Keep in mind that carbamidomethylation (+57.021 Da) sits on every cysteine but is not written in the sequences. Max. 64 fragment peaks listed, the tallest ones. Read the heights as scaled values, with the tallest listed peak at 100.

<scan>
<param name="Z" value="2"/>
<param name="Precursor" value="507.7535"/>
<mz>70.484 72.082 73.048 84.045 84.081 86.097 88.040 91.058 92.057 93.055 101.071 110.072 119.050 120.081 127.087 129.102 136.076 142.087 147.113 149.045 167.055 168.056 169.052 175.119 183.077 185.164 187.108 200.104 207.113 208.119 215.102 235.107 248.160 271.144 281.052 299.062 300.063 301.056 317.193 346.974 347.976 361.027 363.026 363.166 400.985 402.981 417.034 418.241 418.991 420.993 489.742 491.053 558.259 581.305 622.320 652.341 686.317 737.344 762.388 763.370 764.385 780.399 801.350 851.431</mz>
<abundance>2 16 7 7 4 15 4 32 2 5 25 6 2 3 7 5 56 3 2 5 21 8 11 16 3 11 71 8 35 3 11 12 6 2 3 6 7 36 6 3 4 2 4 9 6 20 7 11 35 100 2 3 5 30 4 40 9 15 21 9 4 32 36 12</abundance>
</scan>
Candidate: YAQAYTAAR
Conf.: high, 99%
PTMs: none; Matched intensity: 36%; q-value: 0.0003; Protein match: Exopolyphosphatase (ppx, Q9S605); Residues: 193-201; Observed mass: 1013.492 Da
Ion assignments:
  84.045 Imm-Q-NH3
  101.071 Imm-Q
  136.076 Imm-Y
  175.119 y1
  207.113 a2
  208.119 a2 isotope
  235.107 b2
  317.193 y3
  363.166 b3
  418.241 y4
  581.305 y5
  652.341 y6
  762.388 y7-H2O
  763.370 y7-NH3
  780.399 y7
  851.431 y8

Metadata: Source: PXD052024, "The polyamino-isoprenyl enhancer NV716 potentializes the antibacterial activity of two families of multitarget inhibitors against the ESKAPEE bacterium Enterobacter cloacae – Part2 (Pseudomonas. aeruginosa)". Sample organism: Pseudomonas aeruginosa BWHPSA046. The protease used was trypsin. The peptides were measured on Q Exactive Plus. Fragments with a clear isotope pattern were recalculated as singly charged ions.